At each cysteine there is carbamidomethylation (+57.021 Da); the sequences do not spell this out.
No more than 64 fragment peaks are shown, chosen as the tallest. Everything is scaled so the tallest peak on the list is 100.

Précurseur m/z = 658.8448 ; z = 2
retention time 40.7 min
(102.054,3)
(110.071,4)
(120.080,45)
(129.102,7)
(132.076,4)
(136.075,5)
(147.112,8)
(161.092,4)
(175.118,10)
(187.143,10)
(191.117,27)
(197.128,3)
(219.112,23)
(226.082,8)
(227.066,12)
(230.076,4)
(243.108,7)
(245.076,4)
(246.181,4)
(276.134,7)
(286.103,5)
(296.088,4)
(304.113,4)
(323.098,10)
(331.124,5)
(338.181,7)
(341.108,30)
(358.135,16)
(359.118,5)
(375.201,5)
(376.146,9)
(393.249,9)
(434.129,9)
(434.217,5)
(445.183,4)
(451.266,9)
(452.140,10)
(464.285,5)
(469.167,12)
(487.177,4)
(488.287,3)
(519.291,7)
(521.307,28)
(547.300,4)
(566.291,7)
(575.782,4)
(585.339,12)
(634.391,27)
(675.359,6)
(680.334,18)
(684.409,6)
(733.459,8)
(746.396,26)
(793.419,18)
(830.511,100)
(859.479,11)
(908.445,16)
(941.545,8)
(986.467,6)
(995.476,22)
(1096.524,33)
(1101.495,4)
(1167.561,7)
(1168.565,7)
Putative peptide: EDNQPVIGAFVK
Confidence: almost certain, 99%
Intensity explained: 57% | Cleavages seen: 10 of 11 | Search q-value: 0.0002 | Termini: one end was not made by the enzyme
Fragment annotation: 830.51 [y8], 120.08 [Imm-F], 341.11 [b3-H2O], 521.31 [y5], 191.12 [internal AF-CO], 634.39 [y6], 219.11 [internal AF], 358.14 [internal DNQ], 469.17 [b4-H2O], 227.07 [b2-H2O], 585.34 [internal PVIGAF], 393.25 [y3], 147.11 [y1], 733.46 [y7], 941.55 [y9-NH3], 243.11 [internal NQ], 276.13 [internal GAF], 129.10 [y1-H2O], 359.12 [b3], 464.29 [y4], 375.20 [internal GAFV], 331.12 [a3], 245.08 [b2], 487.18 [b4], 246.18 [y2], 230.08 [internal DN], 102.05 [a1], 197.13 [internal PV]

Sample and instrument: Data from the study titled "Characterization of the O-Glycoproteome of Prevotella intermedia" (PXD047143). Source organism: Prevotella intermedia ATCC 25611 = DSM 20706. Recorded for this sample: strain: ATCC 25611. enzyme=trypsin. Instrument of acquisition: Orbitrap Fusion Lumos.